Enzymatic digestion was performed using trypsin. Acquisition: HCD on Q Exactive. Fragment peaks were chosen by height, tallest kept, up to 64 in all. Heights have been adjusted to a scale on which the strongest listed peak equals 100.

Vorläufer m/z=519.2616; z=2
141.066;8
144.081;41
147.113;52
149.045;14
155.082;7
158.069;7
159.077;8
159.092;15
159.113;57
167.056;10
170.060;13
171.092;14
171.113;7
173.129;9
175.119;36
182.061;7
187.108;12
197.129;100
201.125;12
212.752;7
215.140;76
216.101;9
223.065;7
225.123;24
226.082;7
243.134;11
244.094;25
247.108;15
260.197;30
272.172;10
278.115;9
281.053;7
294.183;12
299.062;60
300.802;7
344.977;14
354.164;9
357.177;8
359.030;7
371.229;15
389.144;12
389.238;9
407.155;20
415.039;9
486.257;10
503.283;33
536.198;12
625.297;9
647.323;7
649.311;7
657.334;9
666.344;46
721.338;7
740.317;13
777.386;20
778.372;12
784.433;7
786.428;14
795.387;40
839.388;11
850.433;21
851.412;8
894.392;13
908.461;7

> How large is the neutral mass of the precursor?
With 1.00728 as the proton mass, (m/z − 1.00728) × 2 = 1036.509 Da.

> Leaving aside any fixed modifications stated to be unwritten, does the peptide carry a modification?
No.

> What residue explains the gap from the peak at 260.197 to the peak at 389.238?
The spacing comes out at 129.041. That corresponds to glutamate (E), residue mass 129.043.

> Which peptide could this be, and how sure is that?
ELEYNEIK (secure, 99%)

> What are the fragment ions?
147.113 -> y1, 215.140 -> a2, 225.123 -> b2-H2O, 243.134 -> b2, 260.197 -> y2, 354.164 -> b3-H2O, 357.177 -> int(NEI), 371.229 -> y3-H2O, 389.144 -> int(EYN-H2O), 389.238 -> y3, 407.155 -> int(EYN), 486.257 -> y4-NH3, 503.283 -> y4, 536.198 -> int(EYNE), 666.344 -> y5, 777.386 -> y6-H2O, 795.387 -> y6

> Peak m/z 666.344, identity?
You are looking at y5 at m/z 666.344, which corresponds to the last 5 residues (YNEIK), charge 1+.